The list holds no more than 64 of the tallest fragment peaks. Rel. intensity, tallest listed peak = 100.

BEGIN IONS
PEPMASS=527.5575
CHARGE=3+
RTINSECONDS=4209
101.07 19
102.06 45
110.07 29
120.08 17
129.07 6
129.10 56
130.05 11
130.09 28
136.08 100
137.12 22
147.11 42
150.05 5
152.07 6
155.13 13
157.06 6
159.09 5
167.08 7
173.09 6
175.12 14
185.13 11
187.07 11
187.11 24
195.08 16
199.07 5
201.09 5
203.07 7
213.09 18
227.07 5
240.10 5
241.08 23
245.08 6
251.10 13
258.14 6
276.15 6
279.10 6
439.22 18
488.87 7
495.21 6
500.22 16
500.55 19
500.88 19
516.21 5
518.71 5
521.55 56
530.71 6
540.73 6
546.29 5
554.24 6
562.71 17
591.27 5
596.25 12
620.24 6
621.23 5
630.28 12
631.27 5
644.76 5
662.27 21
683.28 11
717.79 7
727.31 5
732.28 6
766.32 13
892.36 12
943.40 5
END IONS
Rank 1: QENEHLM(ox)EDYEK (secure)
Modifications: oxidation on M7
Formula: C65H97N17O27S
Bonds covered: 8 of 11
Residues whose order the peaks leave open: Q1-E2, N3-E4, L6-M7
Fragment assignments:
101.07 → a1+
102.06 → Imm-E
110.07 → Imm-H
129.10 → y1-H2O+
130.09 → y1-NH3+
136.08 → Imm-Y
147.11 → y1+
227.07 → internal-ED-H2O
240.10 → b2-H2O+
241.08 → b2-NH3+
245.08 → internal-ED
251.10 → internal-DY-CO
258.14 → y2-H2O+
276.15 → y2+
279.10 → internal-DY
439.22 → y3+
521.55 → precursor-H2O+++
540.73 → y8++
554.24 → y4+
562.71 → b9-H2O++
596.25 → y9-H2O++
620.24 → b5-H2O+
621.23 → b5-NH3+
630.28 → y10-CH4SO++
662.27 → y10++
683.28 → y5+
717.79 → b11++
943.40 → y7+

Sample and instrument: The material is from Homo sapiens. Experimental condition: material: breast tumour tissue (FFPE) spiked with super-SILAC mix. Fragmentation was done with HCD.